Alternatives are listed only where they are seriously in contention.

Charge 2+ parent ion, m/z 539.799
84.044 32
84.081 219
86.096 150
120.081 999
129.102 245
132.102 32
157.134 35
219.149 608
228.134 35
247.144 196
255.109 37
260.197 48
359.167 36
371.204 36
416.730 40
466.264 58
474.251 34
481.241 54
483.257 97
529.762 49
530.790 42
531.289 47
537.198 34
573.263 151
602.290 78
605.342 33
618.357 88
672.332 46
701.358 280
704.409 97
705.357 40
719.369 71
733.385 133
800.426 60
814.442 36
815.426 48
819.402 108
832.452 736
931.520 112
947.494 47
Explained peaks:
132.102	y1+ +L
260.197	y2+ +K
618.357	y5+ +RSD
733.385	y6+ +D
832.452	y7+ +V
416.730	y7++
931.520	y8+ +V
466.264	y8++
247.144	b2+ +FV
819.402	b7+
947.494	b8+ +K
474.251	b8++
814.442	y7-H2O+
815.426	y7-NH3+
219.149	a2+
530.790	precursor-H2O++
531.289	precursor-NH3++
359.167	internal DRS
371.204	internal VDR
84.081	imm. K-NH3
86.096	imm. L/I
120.081	imm. F
Ranking:
* FVVDRSDKL | 99%
PTMs: none; Monoisotopic mass: 1077.5819 Da; Backbone bonds with an ion: 6 of 8; Measured neutral mass: 1077.583 Da; Residues whose order the peaks leave open: R5-D7

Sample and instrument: In terms of species, the sample is from Homo sapiens. The sample: run type: fraction series; strain: SK-N-MC expressing HLA-A*02:01; material: cells; health: Ewing sarcoma; treatment: interferon gamma; dose: 100 IU/mL; time: 24 h; extract: HLA class I peptides (bb7.2 immunoprecipitation); fraction: 6. The spectra come from peptides that were not subjected to protease digestion. Spectra were acquired by HCD fragmentation; the instrument was Orbitrap Fusion.